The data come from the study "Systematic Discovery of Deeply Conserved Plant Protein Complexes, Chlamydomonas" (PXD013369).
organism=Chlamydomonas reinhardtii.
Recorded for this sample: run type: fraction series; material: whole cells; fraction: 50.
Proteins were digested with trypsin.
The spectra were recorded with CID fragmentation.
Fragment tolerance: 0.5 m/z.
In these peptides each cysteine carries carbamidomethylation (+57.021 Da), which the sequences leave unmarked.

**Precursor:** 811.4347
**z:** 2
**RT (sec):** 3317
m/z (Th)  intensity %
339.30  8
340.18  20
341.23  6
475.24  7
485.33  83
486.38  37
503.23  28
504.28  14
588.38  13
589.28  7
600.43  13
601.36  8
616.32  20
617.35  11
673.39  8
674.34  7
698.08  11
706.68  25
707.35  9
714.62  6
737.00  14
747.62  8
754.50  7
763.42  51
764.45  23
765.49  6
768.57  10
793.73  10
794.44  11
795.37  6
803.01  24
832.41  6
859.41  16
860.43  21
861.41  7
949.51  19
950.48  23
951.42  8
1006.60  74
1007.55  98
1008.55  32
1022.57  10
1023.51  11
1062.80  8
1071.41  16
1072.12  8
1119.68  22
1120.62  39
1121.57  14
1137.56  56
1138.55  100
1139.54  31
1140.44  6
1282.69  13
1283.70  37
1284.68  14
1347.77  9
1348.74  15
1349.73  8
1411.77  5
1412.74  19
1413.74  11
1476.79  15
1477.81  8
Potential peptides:
#1 PLEYLGWYDPLKK (confidence 0.99)
Modifications: none
Molecular formula: C80H116N16O20
Calculated mass: 1620.8552 Da
Backbone bonds with an ion: 9 of 12
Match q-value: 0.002
Source protein: 30S ribosomal protein S16, chloroplastic (CHLRE_12g494450v5, A8JDN8)
Protein's organism: Chlamydomonas reinhardtii
Observed mass: 1620.855 Da
Specificity: one end was not made by the enzyme
Fragment annotation: y4 at 485.33; y5 at 600.43; y6 at 763.42; y7 at 949.51; y8 at 1006.60; y9 at 1119.68; y10 at 1282.69; y11 at 1411.77; b3 at 340.18; b4 at 503.23; b5 at 616.32; b6 at 673.39; b7 at 859.41; b8 at 1022.57; b9 at 1137.56; b11 at 1347.77; a5 at 588.38; b5 M+1 at 617.35; y6 M+1 at 764.45